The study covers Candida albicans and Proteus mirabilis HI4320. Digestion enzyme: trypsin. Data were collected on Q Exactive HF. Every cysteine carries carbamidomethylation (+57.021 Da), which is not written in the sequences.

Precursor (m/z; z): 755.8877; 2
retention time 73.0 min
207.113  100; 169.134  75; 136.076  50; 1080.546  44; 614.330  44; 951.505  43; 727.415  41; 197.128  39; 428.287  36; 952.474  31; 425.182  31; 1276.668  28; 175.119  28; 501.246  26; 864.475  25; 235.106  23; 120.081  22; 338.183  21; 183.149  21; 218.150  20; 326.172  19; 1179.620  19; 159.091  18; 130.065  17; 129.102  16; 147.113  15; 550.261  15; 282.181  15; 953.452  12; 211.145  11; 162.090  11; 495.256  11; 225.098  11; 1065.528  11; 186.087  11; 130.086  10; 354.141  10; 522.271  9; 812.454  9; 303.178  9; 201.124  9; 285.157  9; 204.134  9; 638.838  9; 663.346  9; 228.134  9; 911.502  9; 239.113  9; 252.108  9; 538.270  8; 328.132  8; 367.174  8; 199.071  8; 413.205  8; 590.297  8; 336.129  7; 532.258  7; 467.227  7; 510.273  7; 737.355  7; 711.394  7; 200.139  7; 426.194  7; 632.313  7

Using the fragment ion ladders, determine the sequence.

Given a precursor m/z of 755.8877 and a charge of 2+, the neutral mass equals 1509.761 Da.

Take water plus a proton (19.018) as the start and read the y series from the C-terminus:
y1 175.119: +156.101 = R
y2 338.183: +163.064 = Y
y3 501.246: +163.063 = Y
y4 614.330: +113.084 = L/I
y5 727.415: +113.085 = L/I
y6 864.475: +137.060 = H
y7 951.505: +87.030 = S
y8 1080.546: +129.041 = E
y9 1179.620: +99.074 = V
y10 1276.668: +97.048 = P
Gap from the last y ion to MH+: 234.10 = possibly A + Y, or F + S, or H + P (order not shown)

What the steps support is {234.10}PVESHLLYYR; they leave the rest open. Leu and Ile weigh the same, so both are written L.

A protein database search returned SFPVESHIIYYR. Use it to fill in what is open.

234.10: SF, 234.100 by calculation
Peptide mass: 1509.762 Da (calculated).

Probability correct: 0.99
Explained peaks: {"imm F": 120.08, "imm Y": 136.08, "internal PV-28": 169.13, "y1": 175.12, "internal PV": 197.13, "a2": 207.11, "internal SH": 225.10, "b2": 235.11, "internal PVE": 326.17, "internal ESH-18": 336.13, "y2": 338.18, "internal ESH": 354.14, "internal PVES": 413.21, "internal ESHI": 467.23, "y3": 501.25, "internal PVESH": 550.26, "y4": 614.33, "y10^2": 638.84, "internal PVESHI": 663.35, "y5": 727.42, "y6": 864.48, "y7": 951.51, "y8": 1080.55, "y9": 1179.62, "y10": 1276.67}